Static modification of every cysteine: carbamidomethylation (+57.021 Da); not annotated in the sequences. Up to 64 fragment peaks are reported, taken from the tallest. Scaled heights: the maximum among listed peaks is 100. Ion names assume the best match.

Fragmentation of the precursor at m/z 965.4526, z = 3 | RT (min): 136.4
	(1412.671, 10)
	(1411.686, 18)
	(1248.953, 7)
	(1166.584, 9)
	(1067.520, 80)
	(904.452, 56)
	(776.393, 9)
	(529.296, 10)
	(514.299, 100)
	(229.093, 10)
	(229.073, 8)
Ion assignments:
514.299 y4
529.296 b5
776.393 y6
904.452 y8
1067.520 y9
1166.584 y10
1411.686 y13
Candidates, best first: {"KEGLTPFFACCTAGSTVYGAFDPLER": "90%"}
Monoisotopic mass: 2893.3415 Da
Mass error: -1.9 ppm
Matched intensity: 89%
Cleavages seen: 7 of 25
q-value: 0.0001
Protein: Glutamate decarboxylase 1 (unc-25, G5EDB7)
Location: 248-273
Organism: Caenorhabditis elegans
Neutral mass: 2893.336 Da

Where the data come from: Species: Caenorhabditis elegans. Conditions of this sample: material: whole animals, neuronal proteins labelled by TurboID; genotype: pkc-1(nj3) loss of function; pan-neuronal TurboID; time: young adult; extract: streptavidin-enriched proteins, total peptides. For digestion, trypsin was used. Run on Q Exactive HF, fragmented with HCD.